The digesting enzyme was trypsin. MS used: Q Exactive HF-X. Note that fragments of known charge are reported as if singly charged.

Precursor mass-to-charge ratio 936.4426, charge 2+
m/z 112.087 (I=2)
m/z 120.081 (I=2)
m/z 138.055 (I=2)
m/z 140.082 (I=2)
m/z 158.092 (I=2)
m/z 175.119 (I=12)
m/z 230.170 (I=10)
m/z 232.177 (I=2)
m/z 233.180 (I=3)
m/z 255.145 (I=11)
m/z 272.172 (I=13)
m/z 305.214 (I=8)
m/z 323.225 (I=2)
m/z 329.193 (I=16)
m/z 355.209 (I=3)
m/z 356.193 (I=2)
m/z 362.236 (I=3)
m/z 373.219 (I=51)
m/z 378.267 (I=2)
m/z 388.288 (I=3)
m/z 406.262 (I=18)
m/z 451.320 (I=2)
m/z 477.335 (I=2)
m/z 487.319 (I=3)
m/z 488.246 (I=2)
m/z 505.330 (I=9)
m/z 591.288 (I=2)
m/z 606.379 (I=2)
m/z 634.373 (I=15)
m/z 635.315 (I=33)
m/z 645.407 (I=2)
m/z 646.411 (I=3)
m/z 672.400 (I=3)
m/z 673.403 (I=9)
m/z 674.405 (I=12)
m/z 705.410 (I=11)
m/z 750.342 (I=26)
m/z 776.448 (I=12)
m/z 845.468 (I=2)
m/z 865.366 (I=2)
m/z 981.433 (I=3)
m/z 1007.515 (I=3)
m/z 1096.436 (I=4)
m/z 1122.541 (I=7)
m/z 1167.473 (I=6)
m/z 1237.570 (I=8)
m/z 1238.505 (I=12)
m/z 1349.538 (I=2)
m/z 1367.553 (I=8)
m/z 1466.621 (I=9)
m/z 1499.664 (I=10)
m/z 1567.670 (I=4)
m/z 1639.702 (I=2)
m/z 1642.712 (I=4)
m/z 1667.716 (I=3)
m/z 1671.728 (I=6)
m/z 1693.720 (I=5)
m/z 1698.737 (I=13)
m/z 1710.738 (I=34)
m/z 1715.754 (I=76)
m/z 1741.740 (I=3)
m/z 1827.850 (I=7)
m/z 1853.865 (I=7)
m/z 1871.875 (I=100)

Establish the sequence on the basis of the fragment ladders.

Precursor at m/z 936.4426 and 2+, hence neutral mass 1870.871 Da.

y-ion series, C-terminus onward, starting at 19.018 (water plus a proton):
y1 175.119: +156.101 = R
y2 272.172: +97.053 = P
y3 373.219: +101.047 = T
y4 488.246: +115.027 = D
y5 635.315: +147.069 = F
y6 750.342: +115.027 = D
y7 865.366: +115.024 = D
y9 1096.436: +231.070 = a gap (could be A + C(+57.02), in either order)
y10 1167.473: +71.037 = A
y11 1238.505: +71.032 = A
y12 1367.553: +129.048 = E
y13 1466.621: +99.068 = V
Subtracting the last y ion from MH+: 405.26 = T with the terminal +304.21

b ions, from the N-terminus, starting at a proton (1.007):
b1 406.262: +405.255 = T with the terminal +304.21
b2 505.330: +99.068 = V
b3 634.373: +129.043 = E
b4 705.410: +71.037 = A
b5 776.448: +71.038 = A
b7 1007.515: +231.067 = a gap (could be A + C(+57.02), in either order)
b8 1122.541: +115.026 = D
b9 1237.570: +115.029 = D
b11 1499.664: +262.094 = a gap (could be D + F, or M + M, in either order)
From the final b ion to the full peptide (MH+, water subtracted): 354.20 = a stretch of undetermined residues

Sequence with mass gaps: [+304.2071]-TVEAA[231.067 Da]DDFDTPR.

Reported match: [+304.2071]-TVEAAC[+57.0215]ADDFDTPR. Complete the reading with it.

- C[+57.0215]A: calculated 231.068, observed 231.067
Whole peptide: calculated 1870.869 Da, measured 1870.871.

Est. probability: 0.99
Marked peaks: {"imm(R-NH3)": 112.09, "imm(F)": 120.08, "y1-NH3": 158.09, "y1": 175.12, "y2-NH3": 255.15, "y2": 272.17, "intact tag": 305.21, "y3-H2O": 355.21, "y3-NH3": 356.19, "y3": 373.22, "a1": 378.27, "b1": 406.26, "a2": 477.34, "b2-H2O": 487.32, "y4": 488.25, "b2": 505.33, "a3": 606.38, "b3": 634.37, "y5": 635.32, "b4": 705.41, "y6": 750.34, "b5": 776.45, "y7": 865.37, "b7": 1007.52, "y9": 1096.44, "b8": 1122.54, "y10": 1167.47, "b9": 1237.57, "y11": 1238.51, "y12-H2O": 1349.54, "y12": 1367.55, "y13": 1466.62, "b11": 1499.66, "parent": 1871.88}